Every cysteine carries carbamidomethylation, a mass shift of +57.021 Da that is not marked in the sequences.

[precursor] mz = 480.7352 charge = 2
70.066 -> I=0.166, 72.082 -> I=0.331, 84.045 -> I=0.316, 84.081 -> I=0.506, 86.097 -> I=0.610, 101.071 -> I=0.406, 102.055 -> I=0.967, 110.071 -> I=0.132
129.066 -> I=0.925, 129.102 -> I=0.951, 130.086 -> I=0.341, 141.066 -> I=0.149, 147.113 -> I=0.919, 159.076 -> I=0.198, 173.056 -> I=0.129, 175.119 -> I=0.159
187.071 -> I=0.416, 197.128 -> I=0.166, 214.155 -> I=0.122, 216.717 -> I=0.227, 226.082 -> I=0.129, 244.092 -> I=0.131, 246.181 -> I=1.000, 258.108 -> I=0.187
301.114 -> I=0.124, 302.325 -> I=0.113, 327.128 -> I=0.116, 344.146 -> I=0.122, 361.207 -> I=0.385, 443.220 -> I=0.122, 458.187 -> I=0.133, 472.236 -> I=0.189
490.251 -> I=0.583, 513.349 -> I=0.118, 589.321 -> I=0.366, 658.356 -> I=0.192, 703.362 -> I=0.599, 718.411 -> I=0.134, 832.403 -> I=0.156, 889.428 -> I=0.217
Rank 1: AGENVEDVK (very strong)
PTMs: none
Formula: C39H65N11O17
Theoretical neutral mass: 959.4560 Da
Cleavages seen: 8 of 8
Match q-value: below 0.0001
Neutral mass: 959.456 Da
Order not fixed by the main ion series: none
Annotated peaks: {"immonium V": 72.08, "immonium E-H2O": 84.05, "immonium K-NH3": 84.08, "a2": 101.07, "immonium E": 102.06, "b2": 129.07, "y1-H2O": 129.10, "y1-NH3": 130.09, "y1": 147.11, "internal-GE-CO": 159.08, "internal-GE": 187.07, "internal-EN-H2O": 226.08, "internal-EN": 244.09, "y2": 246.18, "b3": 258.11, "internal-GEN": 301.11, "internal-VED": 344.15, "y3": 361.21, "internal-NVED": 458.19, "y4-H2O": 472.24, "y4": 490.25, "y5": 589.32, "y6": 703.36, "y7": 832.40, "y8": 889.43}

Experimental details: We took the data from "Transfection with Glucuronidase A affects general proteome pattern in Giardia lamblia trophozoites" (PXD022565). Material from Giardia duodenalis assemblage B was analysed. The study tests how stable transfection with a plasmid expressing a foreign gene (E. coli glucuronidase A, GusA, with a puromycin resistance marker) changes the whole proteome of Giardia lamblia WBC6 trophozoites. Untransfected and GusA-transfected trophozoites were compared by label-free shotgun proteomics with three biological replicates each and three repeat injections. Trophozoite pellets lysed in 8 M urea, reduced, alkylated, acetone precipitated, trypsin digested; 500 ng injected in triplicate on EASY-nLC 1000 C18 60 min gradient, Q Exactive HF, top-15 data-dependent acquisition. Sample details: strain: WBC6; material: trophozoites; genotype: wild type (untransfected); medium: modified TYI-S-33. The protease here was trypsin. Recorded with HCD fragmentation (instrument: Q Exactive HF).